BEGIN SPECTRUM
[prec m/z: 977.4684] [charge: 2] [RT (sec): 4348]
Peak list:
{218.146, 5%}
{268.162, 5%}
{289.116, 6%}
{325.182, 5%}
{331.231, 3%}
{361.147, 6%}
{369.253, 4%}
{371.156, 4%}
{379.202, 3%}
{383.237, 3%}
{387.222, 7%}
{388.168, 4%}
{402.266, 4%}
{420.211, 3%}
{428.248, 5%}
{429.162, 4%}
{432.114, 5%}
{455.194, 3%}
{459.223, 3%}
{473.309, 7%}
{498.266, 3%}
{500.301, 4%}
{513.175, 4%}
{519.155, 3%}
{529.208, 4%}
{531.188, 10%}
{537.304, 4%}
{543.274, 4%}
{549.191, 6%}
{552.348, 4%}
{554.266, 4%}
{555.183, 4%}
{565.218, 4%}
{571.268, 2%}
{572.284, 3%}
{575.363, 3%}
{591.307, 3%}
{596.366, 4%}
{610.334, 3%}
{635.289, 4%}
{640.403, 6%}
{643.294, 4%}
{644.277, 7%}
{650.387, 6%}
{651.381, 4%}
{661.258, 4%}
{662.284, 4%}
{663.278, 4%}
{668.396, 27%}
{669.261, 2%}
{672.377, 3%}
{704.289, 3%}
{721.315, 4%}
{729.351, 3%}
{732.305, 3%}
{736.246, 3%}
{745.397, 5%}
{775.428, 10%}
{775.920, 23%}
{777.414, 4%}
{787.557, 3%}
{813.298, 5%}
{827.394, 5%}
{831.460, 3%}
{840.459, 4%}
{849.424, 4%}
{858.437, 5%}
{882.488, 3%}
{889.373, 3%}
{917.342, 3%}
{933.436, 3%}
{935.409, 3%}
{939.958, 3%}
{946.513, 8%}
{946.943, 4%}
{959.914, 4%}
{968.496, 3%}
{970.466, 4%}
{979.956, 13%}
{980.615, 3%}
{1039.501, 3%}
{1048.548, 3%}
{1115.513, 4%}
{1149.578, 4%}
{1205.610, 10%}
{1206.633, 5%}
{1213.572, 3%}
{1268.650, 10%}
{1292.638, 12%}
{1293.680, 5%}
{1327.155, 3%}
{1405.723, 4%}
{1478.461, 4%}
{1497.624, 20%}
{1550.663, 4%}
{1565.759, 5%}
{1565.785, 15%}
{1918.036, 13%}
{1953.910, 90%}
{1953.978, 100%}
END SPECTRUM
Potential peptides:
- SDVSC(cam)LSGTTDAWTAALAK: high, 90%
Mods: carbamidomethylation on C5
Molecular formula: C82H132N22O31S
Theoretical neutral mass: 1952.9150 Da
Error: +3.7 ppm
Observed mass: 1952.922 Da
Residues whose order the peaks leave open: S1-S4, G8-T10, A12-T14, A18-K19
Assigned peaks: 1953.91 p, 1292.64 y13, 1205.61 y12, 531.19 b5-H2O, 946.51 y9, 473.31 y5, 644.28 b6-H2O, 549.19 b5, 1565.76 y15, 218.15 y2, 371.16 b4-H2O, 1405.72 y14, 662.28 b6, 402.27 y4, 331.23 y3, 831.46 y8, 889.37 b9-H2O

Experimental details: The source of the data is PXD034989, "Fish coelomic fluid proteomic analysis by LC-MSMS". Proteolytic enzyme: trypsin. Spectra were acquired on timsTOF Pro.